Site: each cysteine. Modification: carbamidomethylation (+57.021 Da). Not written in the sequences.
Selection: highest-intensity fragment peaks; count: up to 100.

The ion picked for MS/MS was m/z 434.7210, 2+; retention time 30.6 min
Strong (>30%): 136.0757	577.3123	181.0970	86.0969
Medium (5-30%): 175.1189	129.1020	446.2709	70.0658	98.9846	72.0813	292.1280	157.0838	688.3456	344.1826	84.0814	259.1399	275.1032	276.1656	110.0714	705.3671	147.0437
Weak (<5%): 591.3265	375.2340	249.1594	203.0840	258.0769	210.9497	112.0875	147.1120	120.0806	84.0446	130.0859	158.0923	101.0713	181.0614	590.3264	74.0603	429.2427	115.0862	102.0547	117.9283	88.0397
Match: YQMAVTR - 0.99
Mods: none
Theoretical neutral mass: 867.4273 Da
Precursor mass error: +0.2 ppm
Share of listed intensity explained: 63%
From protein: Amine oxidase (DPMN_110670, A0A9D4QP63)
Taxon: Dreissena polymorpha
Observed mass: 867.427 Da
Stretches of unproven order: none
Peak annotations: 175.12 = y1 | 276.17 = y2 | 375.23 = y3 | 446.27 = y4 | 577.31 = y5 | 705.37 = y6 | 292.13 = b2 | 158.09 = y1-17 | 259.14 = y2-17 | 429.24 = y4-17 | 688.35 = y6-17 | 344.18 = y6-18^2+ | 275.10 = b2-17 | 203.08 = internal MA | 72.08 = imm. V | 74.06 = imm. T | 84.04 = imm. Q-17 | 101.07 = imm. Q | 112.09 = imm. R-17 | 136.08 = imm. Y

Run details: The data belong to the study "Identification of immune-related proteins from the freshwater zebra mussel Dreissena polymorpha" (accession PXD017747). Sample source (organism): Dreissena polymorpha. The enzyme used for digestion was trypsin. Instrument | Q Exactive HF.